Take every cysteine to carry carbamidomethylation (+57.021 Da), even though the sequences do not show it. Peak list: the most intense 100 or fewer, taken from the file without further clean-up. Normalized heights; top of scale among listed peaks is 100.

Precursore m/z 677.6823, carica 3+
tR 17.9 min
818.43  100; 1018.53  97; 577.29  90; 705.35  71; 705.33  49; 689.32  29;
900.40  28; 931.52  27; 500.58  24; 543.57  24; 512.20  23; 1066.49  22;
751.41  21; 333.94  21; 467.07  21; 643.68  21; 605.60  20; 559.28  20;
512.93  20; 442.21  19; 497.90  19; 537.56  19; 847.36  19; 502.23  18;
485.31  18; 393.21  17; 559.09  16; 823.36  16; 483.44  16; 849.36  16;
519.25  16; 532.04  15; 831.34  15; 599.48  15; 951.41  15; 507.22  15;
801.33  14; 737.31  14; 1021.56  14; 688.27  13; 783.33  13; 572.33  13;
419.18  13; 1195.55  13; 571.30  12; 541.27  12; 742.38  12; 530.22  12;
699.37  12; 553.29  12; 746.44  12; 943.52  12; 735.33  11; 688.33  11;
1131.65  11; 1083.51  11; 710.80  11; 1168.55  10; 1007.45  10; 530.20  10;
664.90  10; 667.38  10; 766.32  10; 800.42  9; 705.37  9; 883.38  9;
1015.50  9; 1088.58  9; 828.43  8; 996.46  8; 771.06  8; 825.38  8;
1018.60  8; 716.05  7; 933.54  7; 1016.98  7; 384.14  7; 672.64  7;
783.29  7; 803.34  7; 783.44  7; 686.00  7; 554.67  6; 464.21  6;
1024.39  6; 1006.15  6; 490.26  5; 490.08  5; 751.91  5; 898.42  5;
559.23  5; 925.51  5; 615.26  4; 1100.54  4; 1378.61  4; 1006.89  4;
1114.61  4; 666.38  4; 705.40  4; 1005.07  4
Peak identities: 490.26 y4; 577.29 y5; 705.35 y6; 818.43 y7; 931.52 y8; 1018.53 y9; 1131.65 y10; 751.41 y14(2+); 530.22 b5; 801.33 b8; 900.40 b9; 1100.54 b11; 559.28 y5-H2O; 688.33 y6-NH3; 800.42 y7-H2O; 1114.61 y10-NH3; 384.14 b4-H2O; 512.20 b5-H2O; 783.33 b8-H2O; 883.38 b9-NH3; 996.46 b10-NH3; 1083.51 b11-NH3; 502.23 a5; 751.91 y14(2+) isotope
Peptide candidates: {"ESANQPSSVLSLLQSVSER": "90%"}
Chemical formula: C84H143N25O33
Calculated mass: 2030.0280 Da
Bonds covered: 9 of 18
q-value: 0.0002
Species: Mus musculus
Measured neutral mass: 2030.025 Da

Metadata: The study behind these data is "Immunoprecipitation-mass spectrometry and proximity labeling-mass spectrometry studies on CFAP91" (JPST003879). Organism: Mus musculus. The study asks which proteins interact with or lie close to the radial spoke 3 protein CFAP91 in mouse testis and sperm. Testis lysates from wild-type mice and from Cfap91 knockout mice rescued with a CFAP91-BioID2-3xFLAG transgene were immunoprecipitated with anti-FLAG. Sperm from the same genotypes were biotin-labelled and streptavidin pull-downs were analysed by LC-MS/MS. Peptides were generated by digestion with trypsin.